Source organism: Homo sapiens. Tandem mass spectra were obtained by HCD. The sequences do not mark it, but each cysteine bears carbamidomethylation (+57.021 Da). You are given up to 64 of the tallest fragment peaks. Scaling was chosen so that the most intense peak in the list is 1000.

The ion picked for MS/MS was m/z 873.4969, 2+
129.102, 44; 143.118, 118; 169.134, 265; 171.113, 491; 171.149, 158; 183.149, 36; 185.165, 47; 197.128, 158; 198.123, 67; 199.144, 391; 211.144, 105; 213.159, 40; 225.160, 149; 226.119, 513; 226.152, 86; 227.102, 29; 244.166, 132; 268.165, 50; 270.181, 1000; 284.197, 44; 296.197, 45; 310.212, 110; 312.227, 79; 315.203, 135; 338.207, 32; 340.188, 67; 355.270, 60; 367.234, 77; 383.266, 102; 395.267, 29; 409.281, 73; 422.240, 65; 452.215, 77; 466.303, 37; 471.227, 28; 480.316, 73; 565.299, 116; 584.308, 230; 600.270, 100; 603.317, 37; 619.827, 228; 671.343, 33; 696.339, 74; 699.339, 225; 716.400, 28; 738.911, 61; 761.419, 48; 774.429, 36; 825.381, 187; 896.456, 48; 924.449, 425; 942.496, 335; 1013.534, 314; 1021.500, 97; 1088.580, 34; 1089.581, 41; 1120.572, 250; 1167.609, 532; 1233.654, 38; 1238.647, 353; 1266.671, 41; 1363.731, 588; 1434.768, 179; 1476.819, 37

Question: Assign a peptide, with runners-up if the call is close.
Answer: AVVLPVPQPEIMEVPK (confidence 99%)

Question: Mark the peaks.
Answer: 129.102 y1-H2O, 143.118 a2, 171.113 b2, 244.166 y2, 270.181 b3, 310.212 internal VLP, 312.227 internal VVL, 340.188 internal PEI, 355.270 a4, 383.266 b4, 409.281 internal VVLP, 422.240 internal PVPQ, 452.215 internal PQPE, 471.227 internal PEIM, 480.316 b5, 565.299 internal PQPEI, 584.308 y10^2, 600.270 internal PEIME, 603.317 y5, 696.339 internal PQPEIM, 699.339 internal PEIMEV, 716.400 y6, 738.911 y13^2, 942.496 y8, 1167.609 y10, 1266.671 y11, 1363.731 y12, 1476.819 y13

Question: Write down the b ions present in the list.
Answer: b2, b3, b4 and b5.